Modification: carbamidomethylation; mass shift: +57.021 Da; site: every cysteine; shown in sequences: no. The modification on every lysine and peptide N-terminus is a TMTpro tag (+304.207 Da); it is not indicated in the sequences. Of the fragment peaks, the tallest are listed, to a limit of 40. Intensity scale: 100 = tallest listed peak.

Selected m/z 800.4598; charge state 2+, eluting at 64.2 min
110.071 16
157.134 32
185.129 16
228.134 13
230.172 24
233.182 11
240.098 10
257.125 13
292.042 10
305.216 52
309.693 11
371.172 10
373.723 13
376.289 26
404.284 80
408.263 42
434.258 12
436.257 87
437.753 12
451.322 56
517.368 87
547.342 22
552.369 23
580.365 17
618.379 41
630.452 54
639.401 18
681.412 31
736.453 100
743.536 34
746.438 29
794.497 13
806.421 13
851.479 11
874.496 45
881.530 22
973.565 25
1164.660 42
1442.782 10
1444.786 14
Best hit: MPWSITEK
P(correct): 99%
Mods: only the fixed ones; Chemical formula: C61[13C]14H120N12[15N]4O19S; Mass error: +3.9 ppm; Backbone bonds with an ion: 6 of 7; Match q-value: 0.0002; Protein: Exosome complex exonuclease RRP44 (DIS3, Q9Y2L1); Position in protein: 455-462; Taxon: Homo sapiens; Measured neutral mass: 1598.905 Da
Fragment ions: 305.216: cleaved tag, 371.172: int. PWS, 408.263: a1, 436.257: b1, 451.322: y1, 580.365: y2, 681.412: y3, 794.497: y4, 806.421: b4, 881.530: y5, 1164.660: y7

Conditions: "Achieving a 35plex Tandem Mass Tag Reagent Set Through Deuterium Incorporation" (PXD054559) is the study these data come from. Origin (species): Homo sapiens. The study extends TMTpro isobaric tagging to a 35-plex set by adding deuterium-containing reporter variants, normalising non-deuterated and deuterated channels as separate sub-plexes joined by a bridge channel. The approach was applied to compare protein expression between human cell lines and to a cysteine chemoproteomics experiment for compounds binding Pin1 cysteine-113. Recorded for this sample: material: cells. The protease here was trypsin. Fragmentation used: HCD.